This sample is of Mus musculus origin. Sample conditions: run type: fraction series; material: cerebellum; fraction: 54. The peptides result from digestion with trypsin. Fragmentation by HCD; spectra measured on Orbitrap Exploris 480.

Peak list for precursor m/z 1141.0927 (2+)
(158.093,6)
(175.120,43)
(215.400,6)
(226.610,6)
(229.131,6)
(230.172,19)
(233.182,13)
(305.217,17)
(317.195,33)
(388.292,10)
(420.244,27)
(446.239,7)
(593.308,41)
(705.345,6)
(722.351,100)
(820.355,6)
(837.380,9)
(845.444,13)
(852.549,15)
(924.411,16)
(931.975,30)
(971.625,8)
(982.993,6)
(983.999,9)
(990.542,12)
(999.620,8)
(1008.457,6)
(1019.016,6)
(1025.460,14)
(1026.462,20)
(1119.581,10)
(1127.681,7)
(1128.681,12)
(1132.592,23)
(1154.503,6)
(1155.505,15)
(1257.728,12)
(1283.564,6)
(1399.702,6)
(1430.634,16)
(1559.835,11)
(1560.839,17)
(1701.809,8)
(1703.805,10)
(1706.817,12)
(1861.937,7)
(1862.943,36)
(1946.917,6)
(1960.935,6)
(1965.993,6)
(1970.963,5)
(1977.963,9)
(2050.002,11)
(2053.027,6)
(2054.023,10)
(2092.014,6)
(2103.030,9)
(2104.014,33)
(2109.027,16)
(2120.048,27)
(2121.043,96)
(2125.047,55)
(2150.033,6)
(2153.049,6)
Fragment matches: y1 = 175.120, y3 = 317.195, y4 = 446.239, y5 = 593.308, y6 = 722.351, y7 = 837.380, y8 = 924.411, y9 = 1025.460, y10 = 1154.503, y13 = 1861.937, b1 = 420.244, b2 = 852.549, b3 = 999.620, b4 = 1127.681, b8 = 1559.835, b11 2+ = 982.993, y1-NH3 = 158.093, y2-NH3 = 229.131, y7-NH3 = 820.355, a3 = 971.625, tag ion = 305.217, b8 iso1 = 1560.839
Rank 1: [+304.2071]-DK[+304.2071]FQETSDEFEAAR
Estimated probability: 99%
Other possibilities: none found
Theoretical neutral mass: 2280.1519 Da
Precursor mass error: +8.3 ppm
Bond coverage: 12 of 13
Species: Mus musculus
Order not shown by the fragments: none